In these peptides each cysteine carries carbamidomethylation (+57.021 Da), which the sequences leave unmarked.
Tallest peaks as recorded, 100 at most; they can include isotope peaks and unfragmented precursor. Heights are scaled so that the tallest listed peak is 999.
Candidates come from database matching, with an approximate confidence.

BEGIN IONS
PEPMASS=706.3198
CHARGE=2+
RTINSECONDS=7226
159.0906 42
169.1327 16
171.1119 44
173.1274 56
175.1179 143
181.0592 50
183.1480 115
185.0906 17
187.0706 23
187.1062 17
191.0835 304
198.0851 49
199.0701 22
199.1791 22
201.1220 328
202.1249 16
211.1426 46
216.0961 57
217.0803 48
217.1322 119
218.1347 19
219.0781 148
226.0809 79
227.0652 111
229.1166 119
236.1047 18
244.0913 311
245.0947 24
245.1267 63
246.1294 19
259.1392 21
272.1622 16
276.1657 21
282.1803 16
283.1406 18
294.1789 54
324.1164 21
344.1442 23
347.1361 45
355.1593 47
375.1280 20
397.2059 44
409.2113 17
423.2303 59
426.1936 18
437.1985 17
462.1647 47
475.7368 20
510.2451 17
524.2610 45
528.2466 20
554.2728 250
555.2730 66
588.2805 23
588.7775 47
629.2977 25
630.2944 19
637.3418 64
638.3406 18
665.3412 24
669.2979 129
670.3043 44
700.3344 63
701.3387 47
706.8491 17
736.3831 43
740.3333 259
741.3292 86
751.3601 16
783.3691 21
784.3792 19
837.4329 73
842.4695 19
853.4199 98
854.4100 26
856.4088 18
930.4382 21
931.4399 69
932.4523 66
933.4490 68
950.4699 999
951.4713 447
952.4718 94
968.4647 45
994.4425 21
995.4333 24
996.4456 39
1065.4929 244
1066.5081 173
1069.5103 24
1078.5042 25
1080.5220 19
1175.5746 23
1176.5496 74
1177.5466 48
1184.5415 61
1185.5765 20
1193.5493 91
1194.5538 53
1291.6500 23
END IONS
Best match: SMQDPIADMFTR (almost certain, 99%)
Formula: C59H94N16O20S2
Theoretical neutral mass: 1410.6272 Da
Bonds covered: 10 of 11
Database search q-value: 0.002
Measured neutral mass: 1410.625 Da
Order taken from the database: S1-M2
Identified fragments:
y8 950.47
y8 isotope 951.47
int(QD) 244.09
a2 191.08
y6 740.33
y4 554.27
y9 1065.49
b2 219.08
y1 175.12
y5 669.30
int(PI-CO) 183.15
y7 853.42
y8 2nd isotope 952.47
y10 1193.55
y8-NH3 933.45
y4 isotope 555.27
y3 423.23
int(QD-CO) 216.10
y10 isotope 1194.55
b4 462.16
int(PI) 211.14
b3 347.14
y5 isotope 670.30
int(DPIA) 397.21
int(QD) isotope 245.09
y10-H2O++ 588.28
int(AD) 187.07
y2-NH3 259.14
y2 276.17
int(MQD) 375.13
y8++ 475.74
int(PIADM) 528.25
int(PIA) 282.18

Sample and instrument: Digestion: trypsin. The instrument was Q Exactive.